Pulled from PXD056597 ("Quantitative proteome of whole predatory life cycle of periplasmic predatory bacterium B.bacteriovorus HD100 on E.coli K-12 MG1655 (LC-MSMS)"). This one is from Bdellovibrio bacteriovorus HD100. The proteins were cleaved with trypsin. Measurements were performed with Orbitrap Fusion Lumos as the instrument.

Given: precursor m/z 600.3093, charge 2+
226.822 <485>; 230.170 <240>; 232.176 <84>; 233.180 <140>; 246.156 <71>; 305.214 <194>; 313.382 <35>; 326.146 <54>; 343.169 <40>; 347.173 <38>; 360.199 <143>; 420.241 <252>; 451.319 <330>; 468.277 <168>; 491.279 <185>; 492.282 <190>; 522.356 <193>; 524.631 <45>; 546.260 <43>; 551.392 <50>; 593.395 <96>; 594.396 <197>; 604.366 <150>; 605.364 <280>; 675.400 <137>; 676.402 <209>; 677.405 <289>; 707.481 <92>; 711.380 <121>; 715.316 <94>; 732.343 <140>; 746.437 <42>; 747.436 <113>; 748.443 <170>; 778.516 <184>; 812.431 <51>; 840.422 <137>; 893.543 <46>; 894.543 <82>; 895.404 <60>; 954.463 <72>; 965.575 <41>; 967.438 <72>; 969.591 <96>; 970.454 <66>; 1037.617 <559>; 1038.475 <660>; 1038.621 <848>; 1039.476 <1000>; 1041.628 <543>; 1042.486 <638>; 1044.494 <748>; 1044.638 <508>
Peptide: (tmtpro)-YWGENAR
Est. probability: 90%
Other possibilities: none
Modifications: a TMTpro tag on the N-terminus | Mass error: -1.3 ppm | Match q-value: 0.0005
Ions assigned:
226.822 <485> <?>; 230.170 <240> <?>; 232.176 <84> <?>; 233.180 <140> <?>; 246.156 <71> <y(2)>; 305.214 <194> <intact tag>; 313.382 <35> <?>; 326.146 <54> <?>; 343.169 <40> <y(3)-NH3>; 347.173 <38> <?>; 360.199 <143> <y(3)>; 420.241 <252> <?>; 451.319 <330> <?>; 468.277 <168> <b(1)>; 491.279 <185> <?>; 492.282 <190> <?>; 522.356 <193> <?>; 524.631 <45> <?>; 546.260 <43> <y(5)>; 551.392 <50> <?>; 593.395 <96> <?>; 594.396 <197> <?>; 604.366 <150> <?>; 605.364 <280> <?>; 675.400 <137> <?>; 676.402 <209> <?>; 677.405 <289> <?>; 707.481 <92> <?>; 711.380 <121> <b(3)>; 715.316 <94> <y(6)-NH3>; 732.343 <140> <y(6)>; 746.437 <42> <?>; 747.436 <113> <?>; 748.443 <170> <?>; 778.516 <184> <?>; 812.431 <51> <a(4)>; 840.422 <137> <b(4)>; 893.543 <46> <?>; 894.543 <82> <?>; 895.404 <60> <?>; 954.463 <72> <b(5)>; 965.575 <41> <?>; 967.438 <72> <?>; 969.591 <96> <?>; 970.454 <66> <?>; 1037.617 <559> <?>; 1038.475 <660> <?>; 1038.621 <848> <?>; 1039.476 <1000> <?>; 1041.628 <543> <?>; 1042.486 <638> <?>; 1044.494 <748> <?>; 1044.638 <508> <?>